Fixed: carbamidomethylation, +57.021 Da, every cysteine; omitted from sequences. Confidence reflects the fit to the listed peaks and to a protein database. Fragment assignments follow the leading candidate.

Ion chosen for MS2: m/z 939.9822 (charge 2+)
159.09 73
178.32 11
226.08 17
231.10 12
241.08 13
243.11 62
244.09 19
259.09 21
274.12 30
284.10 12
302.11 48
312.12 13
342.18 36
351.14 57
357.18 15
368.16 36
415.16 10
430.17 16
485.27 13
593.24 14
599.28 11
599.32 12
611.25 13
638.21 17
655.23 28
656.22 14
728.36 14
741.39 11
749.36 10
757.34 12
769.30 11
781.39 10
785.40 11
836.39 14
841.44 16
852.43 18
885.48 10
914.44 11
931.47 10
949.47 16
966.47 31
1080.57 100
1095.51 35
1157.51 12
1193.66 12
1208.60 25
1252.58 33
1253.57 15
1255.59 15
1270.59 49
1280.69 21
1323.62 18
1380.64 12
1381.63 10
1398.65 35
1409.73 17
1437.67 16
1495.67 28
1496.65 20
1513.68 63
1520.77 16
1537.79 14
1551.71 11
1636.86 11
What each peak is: y10 at 1080.57 | b2 at 243.11 | b3 at 342.18 | y12 at 1280.69 | b2-NH3 at 226.08 | y13 at 1409.73 | y14-NH3 at 1520.77 | int VQE at 357.18 | y14 at 1537.79 | y11 at 1193.66 | b5 at 599.28 | y15 at 1636.86 | y7 at 741.39 | b7-H2O at 781.39 | parent-NH3++ at 931.47
Proposed peptides:
1) NQVQESLPELSNHASIL | 0.90
PTMs: none | Molecular formula: C80H131N23O29 | Error: +0.8 ppm | Matched intensity: 26% | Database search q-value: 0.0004
Probably co-isolated: EEANNDLENKIQDWY/2 at m/z 940.92, with b2 at 259.09 | y2 at 368.16 | y4 at 611.25 | y6 at 852.43 | y7 at 966.47 | y8 at 1095.51 | b10 at 1157.51 | y9 at 1208.60 | b11 at 1270.59 | y10 at 1323.62 | b12 at 1398.65 | y11 at 1437.67 | b13 at 1513.68 | y12 at 1551.71

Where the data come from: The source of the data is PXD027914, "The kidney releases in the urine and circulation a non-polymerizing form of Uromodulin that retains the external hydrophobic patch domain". Derived from Homo sapiens. Recorded for this sample: method: Orbitrap Fusion Lumos, chymotrypsin digest, EThcD. Digestion enzyme: chymotrypsin. The fragments were produced by HCD.